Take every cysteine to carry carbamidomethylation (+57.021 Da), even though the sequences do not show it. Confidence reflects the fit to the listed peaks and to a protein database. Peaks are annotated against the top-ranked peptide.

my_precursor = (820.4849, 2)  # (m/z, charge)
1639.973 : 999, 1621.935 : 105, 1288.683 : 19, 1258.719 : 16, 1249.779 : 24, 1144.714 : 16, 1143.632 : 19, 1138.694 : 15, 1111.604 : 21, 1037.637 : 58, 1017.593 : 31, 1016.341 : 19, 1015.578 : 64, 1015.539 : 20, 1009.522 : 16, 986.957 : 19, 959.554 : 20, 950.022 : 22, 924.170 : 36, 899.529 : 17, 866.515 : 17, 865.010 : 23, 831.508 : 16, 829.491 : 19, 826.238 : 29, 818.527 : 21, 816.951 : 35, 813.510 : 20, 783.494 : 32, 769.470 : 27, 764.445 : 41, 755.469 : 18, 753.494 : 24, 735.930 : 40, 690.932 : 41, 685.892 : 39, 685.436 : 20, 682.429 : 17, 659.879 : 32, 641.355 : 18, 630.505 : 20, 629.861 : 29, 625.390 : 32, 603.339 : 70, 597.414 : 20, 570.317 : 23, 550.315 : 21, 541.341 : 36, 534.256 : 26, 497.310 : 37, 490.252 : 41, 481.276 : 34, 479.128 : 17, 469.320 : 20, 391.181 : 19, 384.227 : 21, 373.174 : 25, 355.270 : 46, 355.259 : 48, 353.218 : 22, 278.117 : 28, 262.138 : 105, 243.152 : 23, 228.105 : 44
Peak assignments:
m/z 262.138: y2 +DK
m/z 391.181: y3 +E
m/z 490.252: y4 +V
m/z 603.339: y5 +L
m/z 829.491: y7 +II
m/z 1015.578: y9 +GE
m/z 685.892: y12 2+ +INK
m/z 497.310: b5
m/z 682.429: b7 +KG
m/z 1037.637: b10 +EII
m/z 1249.779: b12 +LV
m/z 625.390: b12 2+
m/z 373.174: y3-H2O
Proposed peptides:
  IGVINKGEIILVEDK (prob. 99%)
Mods: none
Formula: C74H130N18O23
Calculated mass: 1638.9556 Da
Precursor mass error: -0.2 ppm
Explained intensity: 19%
Cleavages seen: 9 of 14
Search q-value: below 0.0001
From protein: ABC transporter ATP-binding protein (CCNA_03483, A0A0H3CCD9)
Position in protein: 210-224
Measured neutral mass: 1638.955 Da

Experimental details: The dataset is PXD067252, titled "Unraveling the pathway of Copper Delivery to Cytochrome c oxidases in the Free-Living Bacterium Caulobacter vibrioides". The sample comes from Caulobacter vibrioides NA1000. Conditions of this sample: strain: NA1000; material: whole cells. Proteolytic enzyme: trypsin. These spectra were measured on timsTOF Pro.